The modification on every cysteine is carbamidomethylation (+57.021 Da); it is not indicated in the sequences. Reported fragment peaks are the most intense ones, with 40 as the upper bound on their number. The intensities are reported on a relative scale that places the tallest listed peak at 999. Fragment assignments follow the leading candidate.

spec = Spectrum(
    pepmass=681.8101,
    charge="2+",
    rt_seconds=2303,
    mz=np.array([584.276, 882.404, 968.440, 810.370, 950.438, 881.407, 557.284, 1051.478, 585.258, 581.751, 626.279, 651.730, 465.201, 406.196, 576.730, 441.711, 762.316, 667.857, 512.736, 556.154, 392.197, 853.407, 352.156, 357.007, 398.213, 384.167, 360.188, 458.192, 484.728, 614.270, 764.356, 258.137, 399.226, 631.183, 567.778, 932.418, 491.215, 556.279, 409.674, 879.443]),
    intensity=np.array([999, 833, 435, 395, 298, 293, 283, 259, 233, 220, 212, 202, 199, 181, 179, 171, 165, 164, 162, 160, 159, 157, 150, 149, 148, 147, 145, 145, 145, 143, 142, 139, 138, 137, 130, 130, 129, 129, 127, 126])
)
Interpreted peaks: 398.213 b3+ +FHL, 584.276 b5+ +GE, 810.370 b7+ +PE, 881.407 b8+ +A, 968.440 b9+ +S, 484.728 b9++, 465.201 y4-NH3+, 762.316 y7-NH3+, 950.438 b9-H2O+, 1051.478 b10-H2O+, 556.279 a5+, 853.407 a8+, 614.270 internal PEASTQ
Candidate: FHLGEPEASTQF, 60%; something unlisted, 40%
Precursor neutral mass: 1361.606 Da

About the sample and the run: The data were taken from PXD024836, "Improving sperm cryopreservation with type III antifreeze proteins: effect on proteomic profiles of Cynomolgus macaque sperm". Sample details: organism: Macaca fascicularis; material: sperm. Protease: trypsin. The data come from timsTOF Pro.